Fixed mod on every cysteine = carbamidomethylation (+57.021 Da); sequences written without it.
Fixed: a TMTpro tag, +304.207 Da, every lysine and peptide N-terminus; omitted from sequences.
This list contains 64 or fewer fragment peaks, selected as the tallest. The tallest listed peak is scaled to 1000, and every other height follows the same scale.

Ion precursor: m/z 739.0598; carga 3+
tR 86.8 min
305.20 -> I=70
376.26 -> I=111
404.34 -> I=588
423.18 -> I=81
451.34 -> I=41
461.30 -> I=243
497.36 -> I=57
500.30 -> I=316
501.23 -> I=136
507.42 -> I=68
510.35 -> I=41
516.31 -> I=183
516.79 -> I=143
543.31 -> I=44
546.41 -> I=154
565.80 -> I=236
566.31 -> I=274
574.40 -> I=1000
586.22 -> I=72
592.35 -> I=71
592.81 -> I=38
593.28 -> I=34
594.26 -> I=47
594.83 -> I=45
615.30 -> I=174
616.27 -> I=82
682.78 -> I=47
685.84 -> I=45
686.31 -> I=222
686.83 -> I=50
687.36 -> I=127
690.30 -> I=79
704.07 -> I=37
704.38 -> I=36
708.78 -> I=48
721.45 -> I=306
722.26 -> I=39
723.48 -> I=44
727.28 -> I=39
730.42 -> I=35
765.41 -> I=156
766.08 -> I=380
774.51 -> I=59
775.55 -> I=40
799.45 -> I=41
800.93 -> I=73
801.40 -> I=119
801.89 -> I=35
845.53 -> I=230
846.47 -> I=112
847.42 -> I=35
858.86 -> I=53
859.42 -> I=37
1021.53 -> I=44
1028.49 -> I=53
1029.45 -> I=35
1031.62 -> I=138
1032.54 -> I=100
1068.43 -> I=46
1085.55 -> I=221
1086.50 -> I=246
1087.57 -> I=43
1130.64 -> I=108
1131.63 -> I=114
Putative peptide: EIGGIAWVGDNLADPEVR
Certainty: confident, 99%
Not ruled out: none in contention
Mods: only the fixed ones
Precursor mass error: -1.3 ppm
Bonds covered: 9 of 17
Source protein: Monooxygenase (KY5_6676, A0A291QJQ1)
Location: 74-91
Taxon: Streptomyces formicae
Observed mass: 2214.158 Da
Order taken from the database: E1-I5, D10-N11, P15-R18
Annotated peaks:
- y4, 500.30
- y4 isotope, 501.23
- b7 2+, 516.31
- y10 2+, 543.31
- b8 2+, 565.80
- y11 2+, 592.81
- y5, 615.30
- y5 isotope, 616.27
- y12 2+, 685.84
- y6, 686.31
- y13 2+, 721.45
- b12 2+, 765.41
- b5, 774.51
- y7, 799.45
- b13 2+, 801.40
- b6, 845.53
- b6 isotope, 846.47
- y9, 1028.49
- y9 isotope, 1029.45
- b7, 1031.62
- b7 isotope, 1032.54
- y10, 1085.55
- b8, 1130.64

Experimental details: Sample source (organism): Streptomyces formicae. The sample: material: whole-cell biomass; medium: SFM agar; time: 5 days growth. Digestion of the proteins employed trypsin. Which instrument and fragmentation? Orbitrap Eclipse and CID. MS2 resolution: low (0.5 m/z tolerance).